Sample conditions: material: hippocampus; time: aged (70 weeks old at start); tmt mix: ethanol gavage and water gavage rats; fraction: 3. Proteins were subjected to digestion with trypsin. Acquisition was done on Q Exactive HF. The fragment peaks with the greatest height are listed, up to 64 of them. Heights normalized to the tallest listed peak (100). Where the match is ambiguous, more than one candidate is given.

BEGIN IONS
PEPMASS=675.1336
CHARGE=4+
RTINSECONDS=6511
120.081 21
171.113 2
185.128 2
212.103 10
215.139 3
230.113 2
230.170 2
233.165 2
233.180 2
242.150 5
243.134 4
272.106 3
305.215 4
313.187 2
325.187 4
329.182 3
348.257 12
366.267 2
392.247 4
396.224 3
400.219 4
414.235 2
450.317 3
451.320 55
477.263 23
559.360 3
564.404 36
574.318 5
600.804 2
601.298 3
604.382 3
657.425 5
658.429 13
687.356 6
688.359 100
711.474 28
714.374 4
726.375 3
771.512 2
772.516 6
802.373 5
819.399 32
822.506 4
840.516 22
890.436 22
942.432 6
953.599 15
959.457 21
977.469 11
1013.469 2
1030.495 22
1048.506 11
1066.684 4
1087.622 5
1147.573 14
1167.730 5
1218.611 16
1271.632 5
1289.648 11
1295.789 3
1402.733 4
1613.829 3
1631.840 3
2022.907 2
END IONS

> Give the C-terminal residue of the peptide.
K, that is, lysine.

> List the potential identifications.
1. (tmtpro)-GDPNMASAVAAIQTLLEFLK(tmtpro), very high

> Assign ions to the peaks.
120.08 -> imm(F), 171.11 -> AV internal, 185.13 -> AI internal, 212.10 -> PN internal, 215.14 -> TL internal, 230.11 -> QT internal, 242.15 -> IQ internal, 243.13 -> LE internal, 305.22 -> tag ion, 313.19 -> AIQ internal, 329.18 -> ASAV internal, 414.24 -> AIQT internal, 451.32 -> y1, 477.26 -> b2, 564.40 -> y2, 574.32 -> b3, 688.36 -> b4, 711.47 -> y3, 802.37 -> b5-NH3, 819.40 -> b5, 822.51 -> y4-H2O, 840.52 -> y4, 890.44 -> b6, 953.60 -> y5, 959.46 -> b7-H2O, 977.47 -> b7, 1030.50 -> b8-H2O, 1048.51 -> b8, 1066.68 -> y6, 1147.57 -> b9, 1167.73 -> y7, 1218.61 -> b10, 1271.63 -> b11-H2O, 1289.65 -> b11, 1295.79 -> y8, 1402.73 -> b12, 1613.83 -> b14-H2O, 1631.84 -> b14